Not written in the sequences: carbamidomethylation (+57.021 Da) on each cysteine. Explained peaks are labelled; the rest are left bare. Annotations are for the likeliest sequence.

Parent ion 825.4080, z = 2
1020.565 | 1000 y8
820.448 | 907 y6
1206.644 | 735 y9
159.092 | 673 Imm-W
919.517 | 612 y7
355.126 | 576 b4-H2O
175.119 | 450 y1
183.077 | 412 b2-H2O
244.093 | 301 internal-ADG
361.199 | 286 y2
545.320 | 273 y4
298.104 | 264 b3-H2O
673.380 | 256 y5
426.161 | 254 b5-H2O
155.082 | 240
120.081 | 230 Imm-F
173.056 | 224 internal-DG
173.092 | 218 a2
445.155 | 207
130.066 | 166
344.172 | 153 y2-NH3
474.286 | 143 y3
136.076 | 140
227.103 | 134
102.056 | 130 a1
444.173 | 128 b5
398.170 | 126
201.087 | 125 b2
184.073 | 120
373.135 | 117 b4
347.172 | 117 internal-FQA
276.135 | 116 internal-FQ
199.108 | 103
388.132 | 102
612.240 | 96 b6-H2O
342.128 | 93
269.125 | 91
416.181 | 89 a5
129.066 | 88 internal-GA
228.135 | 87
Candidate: EADGAWTVFQALWR, probability 99%
Modifications: none
Calculated monoisotopic mass: 1648.7998 Da
Matched intensity: 85%
Bonds covered: 11 of 13
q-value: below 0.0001
Species: Neurospora crassa
Observed mass: 1648.801 Da
Residues whose order the peaks leave open: E1-A2, D3-G4

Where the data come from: The sample under study is from Neurospora crassa. Recorded for this sample: strain: FGSC 2489; genotype: wild type; medium: Vogel's salts, pre-grown on 2% sucrose; treatment: cellobiose; dose: 0.5%; time: 2 minute. Digestion of the proteins employed trypsin. MS used: Q Exactive.